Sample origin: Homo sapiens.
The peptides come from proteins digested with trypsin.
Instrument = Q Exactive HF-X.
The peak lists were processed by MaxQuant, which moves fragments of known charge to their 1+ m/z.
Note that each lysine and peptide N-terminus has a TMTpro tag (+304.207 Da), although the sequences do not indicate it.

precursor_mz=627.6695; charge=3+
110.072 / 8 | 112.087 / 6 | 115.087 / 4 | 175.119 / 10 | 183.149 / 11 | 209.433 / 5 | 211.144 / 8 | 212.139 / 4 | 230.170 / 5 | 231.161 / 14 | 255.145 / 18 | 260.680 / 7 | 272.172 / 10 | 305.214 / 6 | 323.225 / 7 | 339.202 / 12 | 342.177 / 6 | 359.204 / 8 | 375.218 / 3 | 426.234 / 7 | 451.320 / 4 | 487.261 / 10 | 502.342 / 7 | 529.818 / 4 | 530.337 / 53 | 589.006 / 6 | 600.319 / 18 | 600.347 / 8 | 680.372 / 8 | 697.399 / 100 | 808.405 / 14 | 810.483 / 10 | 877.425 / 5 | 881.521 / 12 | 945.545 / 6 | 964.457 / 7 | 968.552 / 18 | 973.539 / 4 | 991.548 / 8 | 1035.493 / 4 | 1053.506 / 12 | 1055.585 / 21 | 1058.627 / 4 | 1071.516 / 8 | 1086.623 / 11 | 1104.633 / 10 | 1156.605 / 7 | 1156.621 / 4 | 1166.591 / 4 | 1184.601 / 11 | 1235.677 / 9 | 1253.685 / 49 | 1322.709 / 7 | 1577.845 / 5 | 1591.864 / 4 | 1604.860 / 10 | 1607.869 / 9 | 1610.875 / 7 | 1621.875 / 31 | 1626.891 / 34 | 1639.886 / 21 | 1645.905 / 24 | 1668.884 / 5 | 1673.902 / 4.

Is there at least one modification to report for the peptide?
Yes, namely phosphorylation on S2.

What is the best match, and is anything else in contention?
1) RS[Phospho]PTSSAIPLQSPR, 99%

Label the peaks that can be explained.
- R-NH3 immonium, 112.087
- y1+, 175.119
- int IP-CO, 183.149
- int IP, 211.144
- b1++, 231.161
- y2-NH3+, 255.145
- y2+, 272.172
- intact tag, 305.214
- int PLQ, 339.202
- y3-NH3+, 342.177
- y3+, 359.204
- int PLQS, 426.234
- y4+, 487.261
- b2-H3PO4+, 530.337
- a2+, 600.319
- y5+, 600.347
- y6-NH3+, 680.372
- y6+, 697.399
- b4-H2O+, 808.405
- y7+, 810.483
- y8+, 881.521
- y9+, 968.552
- b7-H3PO4+, 973.539
- b7-H2O+, 1053.506
- y10+, 1055.585
- b7+, 1071.516
- b8-H3PO4+, 1086.623
- a8+, 1156.605
- b8-H2O+, 1166.591
- b8+, 1184.601
- y12-H2O+, 1235.677
- y12+, 1253.685
- y13-H3PO4+, 1322.709